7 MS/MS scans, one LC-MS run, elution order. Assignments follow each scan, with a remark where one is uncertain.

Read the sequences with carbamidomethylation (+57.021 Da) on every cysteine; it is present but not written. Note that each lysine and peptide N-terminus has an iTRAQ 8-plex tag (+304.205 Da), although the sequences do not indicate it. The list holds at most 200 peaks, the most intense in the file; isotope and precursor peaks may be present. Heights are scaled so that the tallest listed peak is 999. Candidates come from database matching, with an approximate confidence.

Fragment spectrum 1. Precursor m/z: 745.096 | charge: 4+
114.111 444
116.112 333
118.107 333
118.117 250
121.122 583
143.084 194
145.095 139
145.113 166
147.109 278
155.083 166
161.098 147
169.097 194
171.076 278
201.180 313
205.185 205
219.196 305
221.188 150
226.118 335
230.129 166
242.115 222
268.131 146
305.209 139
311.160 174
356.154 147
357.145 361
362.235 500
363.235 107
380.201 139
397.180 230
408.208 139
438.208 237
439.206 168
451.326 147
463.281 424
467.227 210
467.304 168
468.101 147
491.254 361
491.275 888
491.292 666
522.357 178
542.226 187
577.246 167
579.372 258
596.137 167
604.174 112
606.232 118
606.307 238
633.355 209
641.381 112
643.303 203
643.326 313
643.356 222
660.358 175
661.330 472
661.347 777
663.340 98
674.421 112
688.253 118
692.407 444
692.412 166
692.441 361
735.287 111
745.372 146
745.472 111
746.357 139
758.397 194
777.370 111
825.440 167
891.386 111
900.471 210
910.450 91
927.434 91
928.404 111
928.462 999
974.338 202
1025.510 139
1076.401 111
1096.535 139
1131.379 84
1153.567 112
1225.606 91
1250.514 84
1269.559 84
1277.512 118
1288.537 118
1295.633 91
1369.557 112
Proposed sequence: not identified

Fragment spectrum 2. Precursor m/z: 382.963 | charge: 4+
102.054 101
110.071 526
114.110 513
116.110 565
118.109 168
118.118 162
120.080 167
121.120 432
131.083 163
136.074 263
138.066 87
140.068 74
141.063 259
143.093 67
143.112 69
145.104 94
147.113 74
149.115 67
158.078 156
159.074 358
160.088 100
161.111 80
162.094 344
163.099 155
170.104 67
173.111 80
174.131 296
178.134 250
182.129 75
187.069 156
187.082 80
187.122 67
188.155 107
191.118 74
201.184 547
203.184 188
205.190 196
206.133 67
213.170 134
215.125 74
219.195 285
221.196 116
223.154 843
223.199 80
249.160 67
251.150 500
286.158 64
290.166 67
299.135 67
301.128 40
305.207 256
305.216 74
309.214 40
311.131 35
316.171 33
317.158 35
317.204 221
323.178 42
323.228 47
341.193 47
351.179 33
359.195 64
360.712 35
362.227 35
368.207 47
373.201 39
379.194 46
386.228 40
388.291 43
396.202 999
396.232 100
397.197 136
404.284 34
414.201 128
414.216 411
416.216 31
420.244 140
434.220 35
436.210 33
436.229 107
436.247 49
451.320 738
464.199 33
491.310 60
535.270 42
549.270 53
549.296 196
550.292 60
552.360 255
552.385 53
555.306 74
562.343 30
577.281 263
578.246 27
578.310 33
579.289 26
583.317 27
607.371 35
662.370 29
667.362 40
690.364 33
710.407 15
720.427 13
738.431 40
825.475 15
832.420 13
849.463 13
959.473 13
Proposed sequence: no reliable match

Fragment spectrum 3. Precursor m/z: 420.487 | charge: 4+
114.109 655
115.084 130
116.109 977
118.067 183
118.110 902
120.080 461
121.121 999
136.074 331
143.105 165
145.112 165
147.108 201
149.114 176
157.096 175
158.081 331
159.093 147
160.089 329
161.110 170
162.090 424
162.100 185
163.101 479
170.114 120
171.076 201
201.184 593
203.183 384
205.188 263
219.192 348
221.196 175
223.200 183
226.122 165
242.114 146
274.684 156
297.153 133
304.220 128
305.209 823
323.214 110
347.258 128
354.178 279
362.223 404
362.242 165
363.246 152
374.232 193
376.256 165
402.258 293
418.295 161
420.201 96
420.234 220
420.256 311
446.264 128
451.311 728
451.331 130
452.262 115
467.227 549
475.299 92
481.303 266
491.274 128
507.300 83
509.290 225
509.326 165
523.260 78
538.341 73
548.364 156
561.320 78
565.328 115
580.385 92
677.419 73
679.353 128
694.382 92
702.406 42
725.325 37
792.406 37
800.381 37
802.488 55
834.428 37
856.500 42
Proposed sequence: no peptide assigned

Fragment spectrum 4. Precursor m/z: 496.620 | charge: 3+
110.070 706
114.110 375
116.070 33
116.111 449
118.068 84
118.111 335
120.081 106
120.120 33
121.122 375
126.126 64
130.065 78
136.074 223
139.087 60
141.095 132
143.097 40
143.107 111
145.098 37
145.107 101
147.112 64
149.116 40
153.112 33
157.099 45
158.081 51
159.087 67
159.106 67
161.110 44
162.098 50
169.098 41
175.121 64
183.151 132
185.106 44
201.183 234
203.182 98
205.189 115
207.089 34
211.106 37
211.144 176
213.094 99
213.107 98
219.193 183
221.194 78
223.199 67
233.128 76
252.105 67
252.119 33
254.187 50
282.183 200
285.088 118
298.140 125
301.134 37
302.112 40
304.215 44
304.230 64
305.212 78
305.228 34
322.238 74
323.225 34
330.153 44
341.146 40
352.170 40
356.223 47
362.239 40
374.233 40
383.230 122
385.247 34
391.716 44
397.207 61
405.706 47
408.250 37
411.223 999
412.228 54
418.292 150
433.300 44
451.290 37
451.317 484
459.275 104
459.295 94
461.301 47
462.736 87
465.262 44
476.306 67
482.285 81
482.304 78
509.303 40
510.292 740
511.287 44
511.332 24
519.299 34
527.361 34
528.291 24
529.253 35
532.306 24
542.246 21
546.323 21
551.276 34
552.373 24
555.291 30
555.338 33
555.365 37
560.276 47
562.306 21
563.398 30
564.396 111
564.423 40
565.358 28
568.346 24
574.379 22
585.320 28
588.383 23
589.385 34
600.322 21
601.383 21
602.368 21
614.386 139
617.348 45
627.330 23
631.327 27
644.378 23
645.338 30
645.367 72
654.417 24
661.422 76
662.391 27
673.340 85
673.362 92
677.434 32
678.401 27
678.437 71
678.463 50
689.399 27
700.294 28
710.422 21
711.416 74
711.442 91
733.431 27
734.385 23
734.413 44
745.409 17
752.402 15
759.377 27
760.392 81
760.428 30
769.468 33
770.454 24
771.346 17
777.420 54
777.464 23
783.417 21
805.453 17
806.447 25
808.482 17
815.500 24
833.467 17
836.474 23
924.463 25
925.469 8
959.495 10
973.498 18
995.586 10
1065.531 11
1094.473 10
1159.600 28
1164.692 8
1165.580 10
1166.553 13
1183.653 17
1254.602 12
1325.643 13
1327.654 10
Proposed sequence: unidentified

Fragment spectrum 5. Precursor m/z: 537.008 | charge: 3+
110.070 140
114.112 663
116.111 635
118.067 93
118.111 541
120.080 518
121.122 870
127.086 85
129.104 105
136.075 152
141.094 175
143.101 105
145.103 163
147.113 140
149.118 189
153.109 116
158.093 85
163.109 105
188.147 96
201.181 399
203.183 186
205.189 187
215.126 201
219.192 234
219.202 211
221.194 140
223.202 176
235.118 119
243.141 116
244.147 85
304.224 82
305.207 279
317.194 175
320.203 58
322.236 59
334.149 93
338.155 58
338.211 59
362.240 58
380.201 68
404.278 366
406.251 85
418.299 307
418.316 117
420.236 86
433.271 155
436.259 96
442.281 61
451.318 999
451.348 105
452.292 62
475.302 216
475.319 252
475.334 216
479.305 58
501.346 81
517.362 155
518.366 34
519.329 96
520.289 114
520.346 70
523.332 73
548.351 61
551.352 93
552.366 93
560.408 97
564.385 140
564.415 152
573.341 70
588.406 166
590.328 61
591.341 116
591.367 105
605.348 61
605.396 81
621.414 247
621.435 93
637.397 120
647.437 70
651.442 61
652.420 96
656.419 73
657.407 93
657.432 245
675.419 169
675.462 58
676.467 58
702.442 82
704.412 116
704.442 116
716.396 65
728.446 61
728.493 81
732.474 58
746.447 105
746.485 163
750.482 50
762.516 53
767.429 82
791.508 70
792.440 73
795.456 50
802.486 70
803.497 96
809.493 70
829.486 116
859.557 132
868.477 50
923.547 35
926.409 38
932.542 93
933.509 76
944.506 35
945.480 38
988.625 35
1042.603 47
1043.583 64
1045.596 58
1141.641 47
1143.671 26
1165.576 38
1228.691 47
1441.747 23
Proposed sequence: LGLSALEGLK, probability 75%
Interpreted peaks: 114.112: reporter; 116.111: reporter; 118.111: reporter; 121.122: reporter; 418.299: b1; 451.318: y1; 475.319: b2; 560.408: a3; 588.406: b3; 621.414: y3; 657.432: b4-H2O; 746.485: b5; 750.482: y4; 859.557: b6

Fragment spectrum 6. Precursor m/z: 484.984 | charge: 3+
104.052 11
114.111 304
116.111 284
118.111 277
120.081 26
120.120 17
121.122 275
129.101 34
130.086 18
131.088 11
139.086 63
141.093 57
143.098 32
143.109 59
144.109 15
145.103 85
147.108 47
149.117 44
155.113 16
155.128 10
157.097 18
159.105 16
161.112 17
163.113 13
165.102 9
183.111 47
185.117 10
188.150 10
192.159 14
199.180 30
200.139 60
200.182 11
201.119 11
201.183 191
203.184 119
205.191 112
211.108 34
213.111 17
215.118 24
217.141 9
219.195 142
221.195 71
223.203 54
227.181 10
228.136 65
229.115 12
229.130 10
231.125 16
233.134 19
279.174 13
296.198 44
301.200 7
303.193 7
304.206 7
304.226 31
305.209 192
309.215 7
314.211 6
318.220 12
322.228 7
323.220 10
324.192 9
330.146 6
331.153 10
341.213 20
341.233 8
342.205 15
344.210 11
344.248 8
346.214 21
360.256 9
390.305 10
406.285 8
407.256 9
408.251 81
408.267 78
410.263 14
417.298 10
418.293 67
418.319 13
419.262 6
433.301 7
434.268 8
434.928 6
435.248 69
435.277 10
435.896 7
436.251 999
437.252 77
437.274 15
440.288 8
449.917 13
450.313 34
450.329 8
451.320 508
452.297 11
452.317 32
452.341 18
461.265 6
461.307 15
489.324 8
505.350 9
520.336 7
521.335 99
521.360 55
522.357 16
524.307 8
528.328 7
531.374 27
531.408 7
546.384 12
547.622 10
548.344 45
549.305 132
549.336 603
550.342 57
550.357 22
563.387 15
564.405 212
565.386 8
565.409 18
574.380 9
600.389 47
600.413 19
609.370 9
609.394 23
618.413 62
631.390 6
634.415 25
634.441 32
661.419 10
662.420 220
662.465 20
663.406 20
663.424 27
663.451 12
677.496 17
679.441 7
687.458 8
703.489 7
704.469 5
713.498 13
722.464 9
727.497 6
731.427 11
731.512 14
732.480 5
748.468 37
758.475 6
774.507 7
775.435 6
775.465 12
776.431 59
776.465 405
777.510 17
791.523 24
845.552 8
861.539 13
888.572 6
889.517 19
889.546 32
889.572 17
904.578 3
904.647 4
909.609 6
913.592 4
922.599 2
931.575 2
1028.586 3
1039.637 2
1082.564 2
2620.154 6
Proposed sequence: MILNLLK, probability 85%
Interpreted peaks: 104.052: immonium M; 114.111: reporter; 116.111: reporter; 118.111: reporter; 120.120: reporter; 121.122: reporter; 200.139: internal LN-CO; 228.136: internal LN; 408.251: a1; 436.251: b1; 437.252: b1 iso1; 451.320: y1; 521.335: a2; 549.336: b2; 550.342: b2 iso1; 564.405: y2; 565.409: y2 iso1; 634.415: a3; 662.420: b3; 663.424: b3 iso1; 677.496: y3; 748.468: a4; 774.507: y4-NH3; 776.465: b4; 791.523: y4; 889.546: b5

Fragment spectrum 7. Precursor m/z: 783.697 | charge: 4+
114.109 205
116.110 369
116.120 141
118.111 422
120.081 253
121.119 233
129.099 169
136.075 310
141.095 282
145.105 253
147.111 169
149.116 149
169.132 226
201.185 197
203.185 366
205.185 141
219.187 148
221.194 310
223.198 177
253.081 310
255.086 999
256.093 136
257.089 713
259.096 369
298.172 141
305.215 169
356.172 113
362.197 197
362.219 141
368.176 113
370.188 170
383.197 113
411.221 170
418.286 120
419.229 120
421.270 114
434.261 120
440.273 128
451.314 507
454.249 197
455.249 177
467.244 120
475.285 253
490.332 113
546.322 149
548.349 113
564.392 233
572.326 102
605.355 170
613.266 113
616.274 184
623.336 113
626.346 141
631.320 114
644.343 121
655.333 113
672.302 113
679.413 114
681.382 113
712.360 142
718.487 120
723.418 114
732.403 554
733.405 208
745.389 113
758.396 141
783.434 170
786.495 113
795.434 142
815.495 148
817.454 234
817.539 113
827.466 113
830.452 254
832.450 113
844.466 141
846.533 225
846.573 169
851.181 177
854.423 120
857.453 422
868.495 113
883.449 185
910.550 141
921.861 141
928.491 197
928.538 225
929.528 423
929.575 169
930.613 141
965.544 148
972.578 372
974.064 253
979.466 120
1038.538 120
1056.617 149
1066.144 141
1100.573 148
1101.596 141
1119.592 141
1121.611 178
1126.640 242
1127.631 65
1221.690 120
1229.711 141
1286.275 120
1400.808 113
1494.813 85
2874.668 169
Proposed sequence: not identified

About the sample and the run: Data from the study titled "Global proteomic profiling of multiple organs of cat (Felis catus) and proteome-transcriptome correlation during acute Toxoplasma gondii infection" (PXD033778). The sample comes from Felis catus. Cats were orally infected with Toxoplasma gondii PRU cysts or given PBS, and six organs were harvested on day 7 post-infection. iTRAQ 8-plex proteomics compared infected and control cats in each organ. The sample: time: 7 days post-infection. Protease: trypsin. Run on TripleTOF 5600.